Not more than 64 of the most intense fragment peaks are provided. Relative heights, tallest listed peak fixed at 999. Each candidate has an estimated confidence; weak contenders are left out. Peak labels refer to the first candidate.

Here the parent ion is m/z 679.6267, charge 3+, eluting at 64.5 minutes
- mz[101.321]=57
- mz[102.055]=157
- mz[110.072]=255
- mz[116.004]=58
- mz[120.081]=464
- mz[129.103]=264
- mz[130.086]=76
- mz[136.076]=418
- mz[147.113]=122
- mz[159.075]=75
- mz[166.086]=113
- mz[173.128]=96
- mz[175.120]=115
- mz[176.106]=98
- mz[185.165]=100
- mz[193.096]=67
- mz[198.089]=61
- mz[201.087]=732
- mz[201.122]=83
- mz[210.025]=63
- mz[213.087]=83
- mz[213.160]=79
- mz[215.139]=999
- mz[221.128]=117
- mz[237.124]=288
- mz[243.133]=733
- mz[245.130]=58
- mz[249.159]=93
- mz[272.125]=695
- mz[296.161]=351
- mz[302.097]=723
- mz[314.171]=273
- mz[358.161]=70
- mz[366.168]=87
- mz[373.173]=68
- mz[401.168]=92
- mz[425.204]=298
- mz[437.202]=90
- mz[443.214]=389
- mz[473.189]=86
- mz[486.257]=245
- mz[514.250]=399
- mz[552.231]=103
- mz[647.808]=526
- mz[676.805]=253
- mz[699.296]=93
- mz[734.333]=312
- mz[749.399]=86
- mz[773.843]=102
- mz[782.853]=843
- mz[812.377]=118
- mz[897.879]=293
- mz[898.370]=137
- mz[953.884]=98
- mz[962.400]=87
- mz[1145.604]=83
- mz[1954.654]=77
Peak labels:
147.113 → y1+
552.231 → y4+
699.296 → y5+
812.377 → y6+
676.805 → y12++
734.333 → y13++
782.853 → y14++
897.879 → y16++
962.400 → y17++
243.133 → b2+
358.161 → b3+
473.189 → b4+
129.103 → y1-H2O+
130.086 → y1-NH3+
773.843 → y14-H2O++
953.884 → y17-NH3++
215.139 → a2+
102.055 → immonium E
110.072 → immonium H
120.081 → immonium F
Peptide: IEDDPDGSGTTHLFNC[Carbamidomethyl]MK
ID confidence: 99%
PTMs: carbamidomethylation on C16
Molecular formula: C84H129N23O32S2
Monoisotopic mass: 2035.8615 Da
Explained intensity: 43%
Order not fixed by the main ion series: G7-H12, N15-M17

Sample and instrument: The sample was sourced from Arabidopsis thaliana. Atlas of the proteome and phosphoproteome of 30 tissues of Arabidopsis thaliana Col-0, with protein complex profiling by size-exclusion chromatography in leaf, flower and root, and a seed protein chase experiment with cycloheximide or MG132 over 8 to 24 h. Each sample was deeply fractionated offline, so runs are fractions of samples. Sample conditions: strain: Columbia-0; genotype: wild type. Digestion enzyme: trypsin. The instrument was Q Exactive HF, and the fragmentation method was HCD.